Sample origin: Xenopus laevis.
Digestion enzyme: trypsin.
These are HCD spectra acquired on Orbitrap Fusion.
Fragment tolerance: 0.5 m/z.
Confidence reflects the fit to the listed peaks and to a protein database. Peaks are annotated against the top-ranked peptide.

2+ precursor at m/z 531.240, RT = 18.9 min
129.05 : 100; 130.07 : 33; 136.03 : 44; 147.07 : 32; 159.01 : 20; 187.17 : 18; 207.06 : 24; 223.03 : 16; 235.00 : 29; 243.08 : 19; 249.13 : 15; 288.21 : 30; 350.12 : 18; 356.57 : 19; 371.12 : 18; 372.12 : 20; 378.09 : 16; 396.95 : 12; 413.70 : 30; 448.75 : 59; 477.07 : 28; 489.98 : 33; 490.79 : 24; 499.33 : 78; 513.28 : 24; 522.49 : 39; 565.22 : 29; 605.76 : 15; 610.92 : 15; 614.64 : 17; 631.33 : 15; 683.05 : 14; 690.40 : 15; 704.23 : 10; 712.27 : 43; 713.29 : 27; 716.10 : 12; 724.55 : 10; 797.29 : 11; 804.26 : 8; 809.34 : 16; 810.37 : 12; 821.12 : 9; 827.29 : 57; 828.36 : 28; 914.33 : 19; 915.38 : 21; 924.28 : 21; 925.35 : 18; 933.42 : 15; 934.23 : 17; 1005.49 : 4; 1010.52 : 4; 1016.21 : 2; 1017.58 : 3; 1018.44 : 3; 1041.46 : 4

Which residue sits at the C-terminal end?
Lysine [K].

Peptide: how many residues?
Residues: 8.

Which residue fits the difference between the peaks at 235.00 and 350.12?
A residue mass of 115.03, that of aspartate (D), matches the observed gap of 115.12.

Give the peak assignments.
y1-H2O = 129.05; y7-H2O^2 = 448.75; y6 = 827.29; y5 = 712.27; parent-H2O^2 = 522.49; y1 = 147.07; b2 = 235.00; y4 = 565.22; y6+i = 828.36; a2 = 207.06; b7 = 915.38; y5^2 = 356.57; y7 = 914.33; b3 = 350.12; y6-H2O = 809.34

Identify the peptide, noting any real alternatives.
#1 M[+15.9949]SDFDRFK: confident, 98%

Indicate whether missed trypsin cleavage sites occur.
1, located after R6.